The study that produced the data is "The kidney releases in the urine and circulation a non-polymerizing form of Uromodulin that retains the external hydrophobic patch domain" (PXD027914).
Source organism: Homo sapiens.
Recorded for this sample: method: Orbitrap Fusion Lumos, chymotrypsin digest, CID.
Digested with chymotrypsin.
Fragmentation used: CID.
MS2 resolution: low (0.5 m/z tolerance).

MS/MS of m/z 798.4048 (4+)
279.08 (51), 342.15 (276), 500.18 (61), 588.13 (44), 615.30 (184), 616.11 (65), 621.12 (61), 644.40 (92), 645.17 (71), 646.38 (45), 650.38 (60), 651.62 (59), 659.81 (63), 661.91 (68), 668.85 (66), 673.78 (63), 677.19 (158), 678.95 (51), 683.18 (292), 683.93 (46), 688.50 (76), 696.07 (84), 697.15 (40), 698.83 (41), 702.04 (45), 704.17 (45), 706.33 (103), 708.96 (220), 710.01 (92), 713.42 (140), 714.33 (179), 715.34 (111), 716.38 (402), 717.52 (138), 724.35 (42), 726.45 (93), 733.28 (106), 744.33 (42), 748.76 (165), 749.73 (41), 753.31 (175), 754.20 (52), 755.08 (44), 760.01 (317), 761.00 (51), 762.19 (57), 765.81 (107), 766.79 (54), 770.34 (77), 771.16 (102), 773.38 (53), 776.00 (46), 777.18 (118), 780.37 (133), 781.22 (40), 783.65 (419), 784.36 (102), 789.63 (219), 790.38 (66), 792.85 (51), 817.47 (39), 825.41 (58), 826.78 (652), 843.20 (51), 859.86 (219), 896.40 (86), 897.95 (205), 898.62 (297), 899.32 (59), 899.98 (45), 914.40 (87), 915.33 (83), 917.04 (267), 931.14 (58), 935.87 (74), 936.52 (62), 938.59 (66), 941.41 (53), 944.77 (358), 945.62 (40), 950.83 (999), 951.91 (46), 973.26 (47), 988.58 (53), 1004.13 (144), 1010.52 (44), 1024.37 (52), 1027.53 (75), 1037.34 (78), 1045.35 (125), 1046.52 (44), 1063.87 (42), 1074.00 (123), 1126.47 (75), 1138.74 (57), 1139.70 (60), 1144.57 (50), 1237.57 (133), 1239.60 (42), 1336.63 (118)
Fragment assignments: 950.83 b27+++, 826.78 b23+++, 783.65 y22+++ or b22+++, 716.38 b20+++, 760.01 b21+++, 683.18 b19+++, 342.15 y2, 917.04 b26+++, 859.86 b24+++, 897.95 b25+++, 615.30 y5, 714.33 y6, 1004.13 b28+++, 1045.35 y9, 914.40 y8, 896.40 y8-H2O, 1126.47 y10-H2O, 938.59 b8-H2O, 616.11 y5 iso1, 500.18 y4, 931.14 b17++, 941.41 y17++, 1144.57 y10, 1046.52 y9 iso1
Peptide: TQKTIDRLAGKPTHVN(+0.98)VSVVMAEVDGTC(+57.02)Y
Certainty: low
Next best: TQ(+0.98)KTIDRLAGKPTHVNVSVVMAEVDGTC(+57.02)Y (very low)